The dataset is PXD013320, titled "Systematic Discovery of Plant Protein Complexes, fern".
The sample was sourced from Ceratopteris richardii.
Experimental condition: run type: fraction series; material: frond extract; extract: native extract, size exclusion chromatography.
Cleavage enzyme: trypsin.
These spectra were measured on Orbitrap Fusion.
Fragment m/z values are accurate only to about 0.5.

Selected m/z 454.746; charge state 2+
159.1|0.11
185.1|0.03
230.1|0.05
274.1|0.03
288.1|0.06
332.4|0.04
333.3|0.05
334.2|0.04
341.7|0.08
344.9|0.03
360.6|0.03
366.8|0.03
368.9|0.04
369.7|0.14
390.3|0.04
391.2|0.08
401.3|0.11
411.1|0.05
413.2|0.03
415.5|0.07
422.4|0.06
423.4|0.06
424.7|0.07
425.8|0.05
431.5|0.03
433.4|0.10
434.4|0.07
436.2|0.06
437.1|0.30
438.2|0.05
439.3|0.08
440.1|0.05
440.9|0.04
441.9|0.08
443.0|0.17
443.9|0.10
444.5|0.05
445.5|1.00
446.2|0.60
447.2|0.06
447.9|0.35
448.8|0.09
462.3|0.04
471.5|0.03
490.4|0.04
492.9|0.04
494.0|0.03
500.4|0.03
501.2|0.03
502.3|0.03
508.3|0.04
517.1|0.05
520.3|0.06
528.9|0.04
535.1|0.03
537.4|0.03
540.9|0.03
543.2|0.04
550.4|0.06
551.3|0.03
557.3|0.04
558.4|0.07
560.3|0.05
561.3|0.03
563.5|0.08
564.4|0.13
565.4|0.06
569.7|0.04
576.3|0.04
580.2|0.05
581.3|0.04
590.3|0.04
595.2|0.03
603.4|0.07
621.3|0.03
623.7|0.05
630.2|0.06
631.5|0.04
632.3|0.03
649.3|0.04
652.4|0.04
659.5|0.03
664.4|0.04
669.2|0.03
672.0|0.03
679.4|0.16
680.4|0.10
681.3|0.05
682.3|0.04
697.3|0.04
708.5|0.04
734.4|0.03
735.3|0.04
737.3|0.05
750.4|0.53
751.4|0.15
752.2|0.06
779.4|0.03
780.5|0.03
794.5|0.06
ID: SAADYLLR
Est. probability: 0.99
Molecular formula: C40H65N11O13; Calculated mass: 907.4763 Da; Cleavages seen: 6 of 7; Protein's organism: Ceratopteris richardii
Annotated peaks: y2 (288.1), y3 (401.3), y4 (564.4), y5 (679.4), y6 (750.4), b2 (159.1), b3 (230.1), b5 (508.3), b6 (621.3), b7 (734.4), parent-H2O²⁺ (445.5), y4+i (565.4), y6+i (751.4)